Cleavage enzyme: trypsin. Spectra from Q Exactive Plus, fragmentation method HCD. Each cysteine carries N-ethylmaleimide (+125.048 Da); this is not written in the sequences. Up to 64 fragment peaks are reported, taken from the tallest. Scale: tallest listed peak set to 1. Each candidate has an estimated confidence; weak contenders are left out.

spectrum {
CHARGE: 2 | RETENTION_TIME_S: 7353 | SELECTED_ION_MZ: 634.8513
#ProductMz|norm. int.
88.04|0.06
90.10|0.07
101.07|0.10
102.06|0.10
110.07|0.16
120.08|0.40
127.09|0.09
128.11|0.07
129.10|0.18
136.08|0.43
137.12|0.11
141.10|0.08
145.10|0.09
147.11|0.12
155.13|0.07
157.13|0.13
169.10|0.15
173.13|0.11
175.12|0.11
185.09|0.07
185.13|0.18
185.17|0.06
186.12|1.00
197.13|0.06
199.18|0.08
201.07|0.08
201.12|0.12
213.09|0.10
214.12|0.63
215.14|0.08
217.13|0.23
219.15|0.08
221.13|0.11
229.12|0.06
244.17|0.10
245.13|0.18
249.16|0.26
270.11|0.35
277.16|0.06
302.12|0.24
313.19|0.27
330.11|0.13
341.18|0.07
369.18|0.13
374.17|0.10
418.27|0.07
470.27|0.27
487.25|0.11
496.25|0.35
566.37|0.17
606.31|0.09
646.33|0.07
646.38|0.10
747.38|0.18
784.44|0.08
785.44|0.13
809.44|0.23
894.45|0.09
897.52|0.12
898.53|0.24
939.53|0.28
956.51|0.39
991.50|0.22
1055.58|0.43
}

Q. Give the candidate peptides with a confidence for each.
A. NVVFYLDSALK (99%)

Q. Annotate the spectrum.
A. 88.04 imm D | 120.08 imm F | 129.10 y1-H2O | 136.08 imm Y | 147.11 y1 | 186.12 a2 | 214.12 b2 | 313.19 b3 | 418.27 y4 | 646.38 y6 | 809.44 y7 | 956.51 y8 | 1055.58 y9
Probably mixed in: LYPFTWDAVR (2+, m/z 634.33): 175.12 y1 | 277.16 b2 | 646.33 y5 | 747.38 y6 | 894.45 y7 | 991.50 y8